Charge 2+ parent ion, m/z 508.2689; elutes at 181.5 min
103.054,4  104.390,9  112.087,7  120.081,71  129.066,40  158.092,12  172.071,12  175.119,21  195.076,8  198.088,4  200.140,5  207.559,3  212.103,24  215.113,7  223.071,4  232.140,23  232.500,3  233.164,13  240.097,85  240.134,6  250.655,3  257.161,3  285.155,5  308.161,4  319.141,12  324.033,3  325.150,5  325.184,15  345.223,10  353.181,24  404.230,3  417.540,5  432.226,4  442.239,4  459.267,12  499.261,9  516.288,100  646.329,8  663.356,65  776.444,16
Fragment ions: [(175.119, "y1"), (232.140, "y2"), (345.223, "y3"), (459.267, "y4"), (516.288, "y5"), (663.356, "y6"), (776.444, "y7"), (240.097, "b2"), (353.181, "b3"), (158.092, "y1-NH3"), (215.113, "y2-NH3"), (442.239, "y4-NH3"), (646.329, "y6-NH3"), (223.071, "b2-NH3"), (212.103, "a2"), (325.184, "a3"), (499.261, "p-H2O(2+)"), (172.071, "internal GN"), (285.155, "internal GNI"), (319.141, "internal FGN"), (432.226, "internal LFGN"), (112.087, "imm. R-NH3"), (120.081, "imm. F")]
Proposed sequence: [Gln->pyro-Glu]-QQLFGNIGR
Conf.: near certain
Also possible: nothing close
Modified residues: cyclisation to pyroglutamate on the N-terminus; Precursor error: -1.4 ppm; Share of listed intensity explained: 82%; Backbone bonds with an ion: 7 of 8; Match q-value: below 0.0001; Protein: Catalase (katA, P0A324); Protein's organism: Bordetella bronchiseptica; Measured neutral mass: 1014.523 Da

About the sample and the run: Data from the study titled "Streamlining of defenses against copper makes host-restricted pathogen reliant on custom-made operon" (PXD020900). Material from Bordetella bronchiseptica was analysed. Sample conditions: material: cells; medium: Stainer-Scholte medium. Enzyme: trypsin. The data come from Q Exactive.